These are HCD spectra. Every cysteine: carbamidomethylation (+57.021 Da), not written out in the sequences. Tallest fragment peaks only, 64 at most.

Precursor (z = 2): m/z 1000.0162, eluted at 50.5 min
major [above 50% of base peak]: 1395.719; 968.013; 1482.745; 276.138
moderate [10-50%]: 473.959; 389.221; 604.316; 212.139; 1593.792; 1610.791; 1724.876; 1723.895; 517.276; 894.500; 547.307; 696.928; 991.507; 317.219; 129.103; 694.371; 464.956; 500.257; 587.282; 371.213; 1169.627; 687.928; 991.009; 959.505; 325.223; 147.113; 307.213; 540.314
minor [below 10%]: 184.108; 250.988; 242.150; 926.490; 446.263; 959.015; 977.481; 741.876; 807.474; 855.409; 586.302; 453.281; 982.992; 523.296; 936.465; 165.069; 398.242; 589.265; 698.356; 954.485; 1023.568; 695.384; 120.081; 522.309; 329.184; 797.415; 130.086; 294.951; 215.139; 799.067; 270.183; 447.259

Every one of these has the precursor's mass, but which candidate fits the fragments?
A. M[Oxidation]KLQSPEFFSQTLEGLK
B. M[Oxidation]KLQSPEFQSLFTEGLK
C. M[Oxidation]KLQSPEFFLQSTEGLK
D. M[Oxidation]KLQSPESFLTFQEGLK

The answer is B.

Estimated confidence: 99%
Peaks accounted for: 1395.719 is y12; 968.013 is precursor-CH4SO^2; 1482.745 is y13; 276.138 is b2; 389.221 is b3; 604.316 is b5; 212.139 is b2-CH4SO; 1593.792 is y14-NH3; 1610.791 is y14; 1723.895 is y15; 517.276 is b4; 894.500 is y8; 547.307 is y5; 991.507 is precursor-NH3^2; 317.219 is y3; 129.103 is y1-H2O; 694.371 is y6; 500.257 is b4-NH3; 587.282 is b5-NH3; 371.213 is b3-H2O; 1169.627 is y10; 991.009 is precursor-H2O^2; 325.223 is b3-CH4SO; 147.113 is y1; 540.314 is b5-CH4SO; 242.150 is internal-LQ; 926.490 is y16^2; 446.263 is y4; 977.481 is b8; 741.876 is y13^2; 807.474 is y7; 586.302 is b5-H2O; 453.281 is b4-CH4SO; 589.265 is internal-PEFQS; 698.356 is y12^2; 120.081 is imm(F); 329.184 is internal-LQS; 130.086 is y1-NH3